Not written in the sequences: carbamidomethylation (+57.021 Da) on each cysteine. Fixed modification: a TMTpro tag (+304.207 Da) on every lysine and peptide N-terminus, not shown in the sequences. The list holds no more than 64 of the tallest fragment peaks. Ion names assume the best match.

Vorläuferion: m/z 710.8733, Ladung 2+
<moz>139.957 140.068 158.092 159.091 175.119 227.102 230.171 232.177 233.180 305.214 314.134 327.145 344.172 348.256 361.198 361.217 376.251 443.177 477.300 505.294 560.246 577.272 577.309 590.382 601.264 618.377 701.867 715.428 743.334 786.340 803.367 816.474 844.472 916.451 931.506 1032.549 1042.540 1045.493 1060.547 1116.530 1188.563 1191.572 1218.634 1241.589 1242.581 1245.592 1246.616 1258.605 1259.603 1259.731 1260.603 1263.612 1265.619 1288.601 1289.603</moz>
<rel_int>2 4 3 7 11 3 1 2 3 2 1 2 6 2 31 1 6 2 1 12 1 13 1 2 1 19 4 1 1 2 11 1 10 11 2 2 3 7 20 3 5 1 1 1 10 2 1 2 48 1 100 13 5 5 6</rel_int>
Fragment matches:
* 361.198 = y2
* 1060.547 = b7
* 618.377 = b3
* 577.272 = y4
* 505.294 = b2
* 803.367 = y6
* 916.451 = y7
* 175.119 = y1
* 844.472 = b5
* 1045.493 = y8
* 159.091 = Imm-W
* 376.251 = b1
* 344.172 = y2-17
* 701.867 = precursor-18^2
* 227.102 = internal PE
* 158.092 = y1-17
* 1042.540 = b7-18
* 443.177 = internal PESE
* 931.506 = b6
* 348.256 = a1
* 786.340 = y6-17
* 305.214 = intact tag
* 1032.549 = a7
* 590.382 = a3
* 715.428 = b4
* 1246.616 = b8
* 477.300 = a2
* 560.246 = y4-17
* 314.134 = internal PES
* 1218.634 = a8
* 816.474 = a5
Matches: {"AELPESEWR": "99%"}
Mods: only the fixed ones
Elemental formula: C57[13C]7H98N14[15N]2O20
Intensity explained: 47%
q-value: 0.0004
Species: Mus musculus
Neutral mass: 1419.732 Da
Residues the ladder does not order: none

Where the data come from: The biological material was derived from Mus musculus. Conditions of this sample: extract: streptavidin-enriched biotinylated proteins; fraction: fraction 2. Enzyme used for proteolysis: trypsin. Dissociation method: HCD.